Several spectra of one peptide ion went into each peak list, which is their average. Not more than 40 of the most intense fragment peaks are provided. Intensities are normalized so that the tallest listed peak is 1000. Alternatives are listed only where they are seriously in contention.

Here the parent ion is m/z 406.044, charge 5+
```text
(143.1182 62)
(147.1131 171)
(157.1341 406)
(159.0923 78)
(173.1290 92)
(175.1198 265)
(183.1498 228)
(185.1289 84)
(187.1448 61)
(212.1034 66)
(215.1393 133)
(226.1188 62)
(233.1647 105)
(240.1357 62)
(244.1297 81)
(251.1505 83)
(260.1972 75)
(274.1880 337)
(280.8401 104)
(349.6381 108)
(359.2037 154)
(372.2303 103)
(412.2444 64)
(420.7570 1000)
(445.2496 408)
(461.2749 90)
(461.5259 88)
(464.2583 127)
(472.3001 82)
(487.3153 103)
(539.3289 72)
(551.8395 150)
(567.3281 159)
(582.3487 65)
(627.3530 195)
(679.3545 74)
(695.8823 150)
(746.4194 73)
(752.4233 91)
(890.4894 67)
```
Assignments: 175.1198 y1 +R; 274.1880 y2 +V; 372.2303 y6 2+; 420.7570 y7 2+ +P; 280.8401 y7 3+; 627.3530 y11 2+; 695.8823 y12 2+ +H; 464.2583 y12 3+; 752.4233 y13 2+ +L; 582.3487 y15 3+ +LK; 185.1289 b2 +AI; 412.2444 y7-NH3 2+; 157.1341 a2; 251.1505 int LH; 567.3281 int PARLE
Shortlist:
#1 AIPLKLHGENIPARLEVR: 99%
Matched intensity: 54%
Backbone bonds with an ion: 9 of 17
Protein: DNA ligase (ligA, P15042)
Residues: 154-171
Taxon: Escherichia coli
Residues the ladder does not order: A1-I2, L4-K5, G8-I11, A13-E16

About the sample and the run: The analysed material came from Escherichia coli. Which fragmentation method? HCD.